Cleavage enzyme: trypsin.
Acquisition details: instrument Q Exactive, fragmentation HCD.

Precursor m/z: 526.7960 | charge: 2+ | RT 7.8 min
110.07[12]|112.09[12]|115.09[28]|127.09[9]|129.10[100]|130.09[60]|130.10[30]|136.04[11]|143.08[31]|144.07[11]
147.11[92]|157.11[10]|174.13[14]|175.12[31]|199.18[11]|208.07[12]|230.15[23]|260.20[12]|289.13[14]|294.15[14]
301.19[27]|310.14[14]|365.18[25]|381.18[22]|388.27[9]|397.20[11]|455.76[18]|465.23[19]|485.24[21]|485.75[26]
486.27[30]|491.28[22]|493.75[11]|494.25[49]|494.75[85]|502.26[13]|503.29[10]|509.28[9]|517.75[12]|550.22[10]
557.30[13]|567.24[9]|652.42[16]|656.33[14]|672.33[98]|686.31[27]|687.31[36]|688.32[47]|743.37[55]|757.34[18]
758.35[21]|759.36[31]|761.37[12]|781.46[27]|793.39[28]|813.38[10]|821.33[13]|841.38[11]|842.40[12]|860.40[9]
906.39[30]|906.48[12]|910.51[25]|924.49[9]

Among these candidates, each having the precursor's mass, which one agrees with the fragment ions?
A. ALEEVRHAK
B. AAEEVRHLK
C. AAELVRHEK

Answer: B

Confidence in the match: almost certain, 98%
Interpreted peaks:
y1-H2O: 129.10
y1: 147.11
y1-NH3: 130.09
b2: 143.08
a2: 115.09
b7: 793.39
y6: 781.46
y7: 910.51
y8++: 491.28
y7++: 455.76
y5: 652.42
b6: 656.33
y2: 260.20
immonium H: 110.07
b8: 906.48
immonium R-NH3: 112.09
b7++: 397.20